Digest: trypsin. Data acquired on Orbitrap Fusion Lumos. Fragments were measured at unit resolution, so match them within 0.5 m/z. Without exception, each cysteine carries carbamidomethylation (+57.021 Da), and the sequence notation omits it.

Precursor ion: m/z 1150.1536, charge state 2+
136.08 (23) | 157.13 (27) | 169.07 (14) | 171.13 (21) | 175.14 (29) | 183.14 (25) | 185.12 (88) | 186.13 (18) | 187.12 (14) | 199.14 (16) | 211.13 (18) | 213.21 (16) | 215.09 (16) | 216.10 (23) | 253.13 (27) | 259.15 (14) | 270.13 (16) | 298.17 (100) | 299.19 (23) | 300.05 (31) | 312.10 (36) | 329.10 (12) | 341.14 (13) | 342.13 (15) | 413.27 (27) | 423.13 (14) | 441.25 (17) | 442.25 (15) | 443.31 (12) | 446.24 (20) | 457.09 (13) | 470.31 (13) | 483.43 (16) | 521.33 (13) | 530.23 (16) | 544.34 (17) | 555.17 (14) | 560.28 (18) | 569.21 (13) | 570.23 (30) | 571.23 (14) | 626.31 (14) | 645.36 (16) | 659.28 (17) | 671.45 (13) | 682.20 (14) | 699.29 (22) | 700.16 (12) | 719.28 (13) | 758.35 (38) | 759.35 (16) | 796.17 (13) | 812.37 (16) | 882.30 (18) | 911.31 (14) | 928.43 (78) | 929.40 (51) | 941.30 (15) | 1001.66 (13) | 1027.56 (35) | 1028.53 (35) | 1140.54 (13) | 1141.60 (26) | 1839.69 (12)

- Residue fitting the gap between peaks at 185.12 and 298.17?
  The gap amounts to 113.05; the matching residue is leucine or isoleucine (L/I) at residue mass 113.08.

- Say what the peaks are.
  {"175.14": "y1+", "446.24": "y4+", "560.28": "y5+", "659.28": "y6+", "758.35": "y7+", "928.43": "y9+", "1027.56": "y10+", "1140.54": "y11+", "1001.66": "y18++", "185.12": "b2+", "298.17": "b3+", "671.45": "b6+", "626.31": "y12-H2O++", "157.13": "a2+", "530.23": "a5+", "270.13": "a3+ or y2-H2O+", "136.08": "immonium Y", "759.35": "y7+ isotope", "929.40": "y9+ isotope"}

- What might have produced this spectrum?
    ALLYPLTEEELVGIVVNTGLR (0.99)

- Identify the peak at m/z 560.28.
  The signal at m/z 560.28 is annotated y5+: the last 5 residues (NTGLR), charge 1+.

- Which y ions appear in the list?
  y1, y4, y5, y6, y7, y9, y10, y11 and y18.